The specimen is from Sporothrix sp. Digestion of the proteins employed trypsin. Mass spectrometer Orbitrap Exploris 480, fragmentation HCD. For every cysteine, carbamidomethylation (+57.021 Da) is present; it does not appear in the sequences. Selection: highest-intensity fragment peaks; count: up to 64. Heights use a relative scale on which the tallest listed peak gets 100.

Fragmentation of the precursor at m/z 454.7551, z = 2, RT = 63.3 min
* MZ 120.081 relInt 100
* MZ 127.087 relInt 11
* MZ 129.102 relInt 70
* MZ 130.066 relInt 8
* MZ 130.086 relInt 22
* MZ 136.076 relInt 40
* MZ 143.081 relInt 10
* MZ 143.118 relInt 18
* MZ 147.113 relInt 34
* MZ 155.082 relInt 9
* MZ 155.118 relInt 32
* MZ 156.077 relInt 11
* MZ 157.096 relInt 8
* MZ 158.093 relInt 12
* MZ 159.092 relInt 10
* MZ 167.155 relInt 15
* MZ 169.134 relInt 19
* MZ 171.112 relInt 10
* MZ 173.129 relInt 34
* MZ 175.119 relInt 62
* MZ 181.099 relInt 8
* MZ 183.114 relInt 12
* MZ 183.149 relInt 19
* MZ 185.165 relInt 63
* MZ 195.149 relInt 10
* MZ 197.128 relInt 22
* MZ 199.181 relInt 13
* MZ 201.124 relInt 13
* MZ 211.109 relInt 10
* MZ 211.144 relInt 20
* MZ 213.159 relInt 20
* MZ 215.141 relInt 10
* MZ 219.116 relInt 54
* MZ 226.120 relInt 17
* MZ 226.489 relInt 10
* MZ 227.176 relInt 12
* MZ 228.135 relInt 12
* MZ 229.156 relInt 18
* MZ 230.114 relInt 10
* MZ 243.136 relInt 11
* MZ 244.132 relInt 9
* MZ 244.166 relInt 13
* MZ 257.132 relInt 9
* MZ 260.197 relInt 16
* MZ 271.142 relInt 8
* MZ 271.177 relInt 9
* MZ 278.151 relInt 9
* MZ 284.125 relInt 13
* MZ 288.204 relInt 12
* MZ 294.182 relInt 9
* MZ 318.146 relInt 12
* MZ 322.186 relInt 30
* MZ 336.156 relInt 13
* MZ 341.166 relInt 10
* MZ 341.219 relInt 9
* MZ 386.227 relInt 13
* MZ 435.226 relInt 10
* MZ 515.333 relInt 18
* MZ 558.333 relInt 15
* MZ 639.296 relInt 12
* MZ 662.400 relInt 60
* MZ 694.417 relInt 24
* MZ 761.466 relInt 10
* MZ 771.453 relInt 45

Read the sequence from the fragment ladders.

Converting the precursor at m/z 454.7551 (2+) to neutral mass gives 907.496 Da.

y ions in order from the C-terminus, measured from water plus a proton (19.018):
y1 175.119: +156.101 = R
y2 288.204: +113.085 = L/I
y4 515.333: +227.129 = perhaps A + R, or L/I + N, or Q + V (order unknown)
y5 662.400: +147.067 = F
y6 761.466: +99.066 = V
The gap from the last y ion to the whole peptide (MH+) is 147.04, which corresponds to M(+15.99)

Putting the steps together: M[+15.9949]VF<227.129>LR. This is not a full sequence. Leu and Ile weigh the same, so both are written L.

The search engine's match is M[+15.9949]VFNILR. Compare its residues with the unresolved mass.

NI accounts for the 227.129 gap (calc. 227.127).
The peptide's calculated mass is 907.495 Da.

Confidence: 0.99
Fragment assignments:
175.119,y1
288.204,y2
515.333,y4
662.400,y5
761.466,y6
158.093,y1-17
271.177,y2-17
183.114,b2-64
219.116,a2
341.219,internal NIL
120.081,Imm-F